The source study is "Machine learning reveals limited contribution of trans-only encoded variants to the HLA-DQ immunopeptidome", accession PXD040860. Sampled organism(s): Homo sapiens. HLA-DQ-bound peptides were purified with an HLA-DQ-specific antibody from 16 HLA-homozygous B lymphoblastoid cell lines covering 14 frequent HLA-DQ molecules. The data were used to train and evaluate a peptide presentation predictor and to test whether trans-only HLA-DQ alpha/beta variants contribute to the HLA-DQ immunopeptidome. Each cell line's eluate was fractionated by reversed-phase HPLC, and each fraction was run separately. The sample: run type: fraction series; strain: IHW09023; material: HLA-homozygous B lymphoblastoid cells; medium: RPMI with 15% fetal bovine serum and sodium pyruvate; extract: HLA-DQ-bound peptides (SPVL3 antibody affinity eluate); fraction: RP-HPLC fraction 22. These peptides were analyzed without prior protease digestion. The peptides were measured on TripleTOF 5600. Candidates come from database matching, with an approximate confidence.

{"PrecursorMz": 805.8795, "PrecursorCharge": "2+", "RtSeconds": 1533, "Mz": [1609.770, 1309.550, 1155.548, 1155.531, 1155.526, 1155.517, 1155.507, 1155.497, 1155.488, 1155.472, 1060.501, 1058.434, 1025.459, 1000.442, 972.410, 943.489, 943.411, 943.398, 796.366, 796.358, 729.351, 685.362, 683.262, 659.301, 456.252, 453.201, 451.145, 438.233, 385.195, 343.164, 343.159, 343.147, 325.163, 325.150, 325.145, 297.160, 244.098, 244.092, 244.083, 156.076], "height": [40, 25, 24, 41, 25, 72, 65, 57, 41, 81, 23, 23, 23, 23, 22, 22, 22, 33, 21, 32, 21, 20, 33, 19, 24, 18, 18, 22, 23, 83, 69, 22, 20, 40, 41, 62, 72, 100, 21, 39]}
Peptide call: ENVIPDFPEDEGIH
Est. probability: 0.99
Next best: none
Mods: none
Formula: C71H103N17O26
Protein: B-cell receptor CD22 (CD22, P20273)
Location: 808-821
Taxon: Homo sapiens
Ions assigned: y1 = 156.076, y7 = 796.358, y8 = 943.411, y9 = 1058.434, y10 = 1155.497, b2 = 244.092, b3 = 343.159, b4 = 456.252, b3-H2O = 325.150, b4-H2O = 438.233